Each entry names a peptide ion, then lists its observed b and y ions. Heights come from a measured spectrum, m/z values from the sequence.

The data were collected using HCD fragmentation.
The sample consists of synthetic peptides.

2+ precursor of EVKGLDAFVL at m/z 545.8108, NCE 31
132.1019, 46.3 (y1)
229.1183, 3.2 (b2)
231.1703, 51.6 (y2)
414.2347, 8.4 (b4)
527.3188, 5.3 (b5)
642.3457, 13.7 (b6)
713.3828, 73.7 (b7)
860.4512, 100.0 (b8)
959.5197, 11.6 (b9)

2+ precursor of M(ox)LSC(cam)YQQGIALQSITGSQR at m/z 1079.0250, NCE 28
175.1190, 6.0 (y1)
261.1267, 20.0 (b2)
303.1775, 7.0 (y2)
390.2096, 9.0 (y3)
447.2310, 28.0 (y4)
548.2787, 58.0 (y5)
661.3628, 9.0 (y6)
671.2527, 10.0 (b5)
748.3948, 58.0 (y7)
799.3113, 7.0 (b6)
876.4534, 44.0 (y8)
927.3699, 21.0 (b7)
989.5374, 54.0 (y9)
1060.5746, 100.0 (y10)
1097.4755, 17.0 (b9)
1168.5126, 11.0 (b10)
1173.6586, 6.0 (y11)
1230.6801, 56.0 (y12)
1281.5966, 6.0 (b11)
1358.7386, 27.0 (y13)
1486.7972, 16.0 (y14)

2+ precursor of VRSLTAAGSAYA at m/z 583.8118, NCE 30
253.1183, 46.0 (y2)
324.1554, 2.0 (y3)
343.2088, 1.0 (b3)
350.2110, 6.0 (b7++)
378.7218, 4.0 (b8++)
422.2378, 8.0 (b9++)
456.2929, 2.0 (b4)
457.7563, 3.0 (b10++)
557.3406, 3.0 (b5)
628.3777, 9.0 (b6)
699.4148, 12.0 (b7)
756.4363, 9.0 (b8)
843.4683, 17.0 (b9)
914.5054, 100.0 (b10)
1077.5687, 2.0 (b11)

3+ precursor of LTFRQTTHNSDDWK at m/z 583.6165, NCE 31
147.1128, 25.0 (y1)
215.1390, 5.0 (b2)
333.1921, 68.0 (y2)
451.1936, 7.0 (y7++)
493.2643, 10.0 (b8++)
518.3085, 2.0 (b4)
550.2858, 17.0 (b9++)
593.8018, 5.0 (b10++)
646.3671, 2.0 (b5)
650.2780, 7.0 (y5)
651.3153, 18.0 (b11++)
694.3211, 1.0 (y11++)
708.8287, 100.0 (b12++)
747.4148, 5.0 (b6)
764.3210, 14.0 (y6)
767.8553, 7.0 (y12++)
801.8684, 4.0 (b13++)
818.3792, 9.0 (y13++)
848.4625, 17.0 (b7)
901.3799, 4.0 (y7)
985.5214, 5.0 (b8)
1002.4276, 2.0 (y8)
1416.6503, 1.0 (b12)

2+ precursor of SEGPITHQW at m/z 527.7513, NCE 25
205.0972, 6.0 (y1)
217.0819, 54.0 (b2)
274.1034, 13.0 (b3)
333.1557, 5.0 (y2)
391.2032, 25.0 (y6++)
419.7140, 50.0 (y7++)
470.2146, 10.0 (y3)
484.2402, 5.0 (b5)
571.2623, 27.0 (y4)
585.2878, 1.0 (b6)
684.3464, 10.0 (y5)
722.3468, 2.0 (b7)
781.3992, 22.0 (y6)
838.4206, 100.0 (y7)
850.4053, 5.0 (b8)
967.4632, 1.0 (y8)

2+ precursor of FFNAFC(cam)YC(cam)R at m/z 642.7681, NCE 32
175.1190, 85.0 (y1)
295.1441, 25.0 (b2)
335.1496, 10.0 (y2)
409.1870, 14.0 (b3)
480.2242, 10.0 (b4)
498.2129, 17.0 (y3)
658.2436, 51.0 (y4)
805.3120, 65.0 (y5)
876.3491, 43.0 (y6)
990.3920, 100.0 (y7)
1137.4604, 14.0 (y8)

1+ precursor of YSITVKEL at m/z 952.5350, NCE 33
251.1026, 48.7 (b2)
364.1867, 15.4 (b3)
389.2395, 100.0 (y3)
465.2344, 57.7 (b4)
488.3079, 19.2 (y4)
564.3028, 12.8 (b5)
589.3555, 12.8 (y5)
821.4404, 46.1 (b7)

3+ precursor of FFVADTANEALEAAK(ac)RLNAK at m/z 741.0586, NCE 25
295.1441, 56.0 (b2)
332.1928, 1.0 (y3)
394.2125, 15.0 (b3)
465.2496, 3.0 (b4)
580.2766, 2.0 (b5)
613.8644, 1.0 (y11++)
678.3857, 2.0 (y12++)
735.4072, 9.0 (y13++)
770.9257, 11.0 (y14++)
821.4496, 18.0 (y15++)
878.9630, 44.0 (y16++)
913.5578, 2.0 (y8)
914.4816, 96.0 (y17++)
964.0158, 100.0 (y18++)
1037.5500, 6.0 (y19++)
1042.6003, 1.0 (y9)
1155.6844, 1.0 (y10)

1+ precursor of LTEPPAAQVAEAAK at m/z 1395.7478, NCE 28
418.2296, 4.0 (y4)
489.2667, 12.0 (y5)
588.3351, 14.0 (y6)
609.3243, 4.0 (b6)
680.3614, 10.0 (b7)
716.3937, 12.0 (y7)
787.4308, 8.0 (y8)
808.4199, 15.0 (b8)
907.4883, 23.0 (b9)
955.5208, 9.0 (y10)
978.5255, 12.0 (b10)
1052.5735, 100.0 (y11)
1107.5681, 15.0 (b11)
1178.6052, 16.0 (b12)
1181.6161, 11.0 (y12)
1249.6423, 15.0 (b13)

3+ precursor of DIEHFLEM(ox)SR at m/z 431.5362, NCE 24
175.1190, 7.0 (y1)
205.0968, 3.0 (y3++)
229.1183, 19.0 (b2)
262.1510, 20.0 (y2)
269.6181, 2.0 (y4++)
409.1864, 39.0 (y3)
468.2238, 28.0 (y7++)
495.2198, 11.0 (b4)
516.2288, 2.0 (b8++)
532.7451, 100.0 (y8++)
538.2290, 60.0 (y4)
589.2872, 8.0 (y9++)
642.2882, 20.0 (b5)
651.3130, 28.0 (y5)
755.3723, 8.0 (b6)
798.3815, 51.0 (y6)
884.4149, 2.0 (b7)

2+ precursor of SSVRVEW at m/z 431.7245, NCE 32
175.0713, 27.0 (b2)
205.0972, 54.0 (y1)
430.2408, 52.0 (b4)
529.3093, 18.0 (b5)
589.3093, 47.0 (y4)
658.3519, 84.0 (b6)
688.3777, 100.0 (y5)
775.4097, 55.0 (y6)

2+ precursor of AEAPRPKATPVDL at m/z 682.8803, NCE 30
132.1019, 7.4 (y1)
201.0870, 59.3 (b2)
247.1288, 3.7 (y2)
272.1241, 22.2 (b3)
443.2500, 59.3 (y4)
461.7589, 7.4 (b9++)
510.2853, 11.1 (b10++)
525.2780, 14.8 (b5)
544.2977, 14.8 (y5)
547.3218, 11.1 (y10++)
559.8195, 44.4 (b11++)
582.8404, 40.7 (y11++)
617.3329, 100.0 (b12++)
750.4257, 11.1 (b7)
821.4628, 18.5 (b8)
840.4825, 3.7 (y8)
922.5105, 74.1 (b9)
1093.6365, 7.4 (y10)
1118.6317, 40.7 (b11)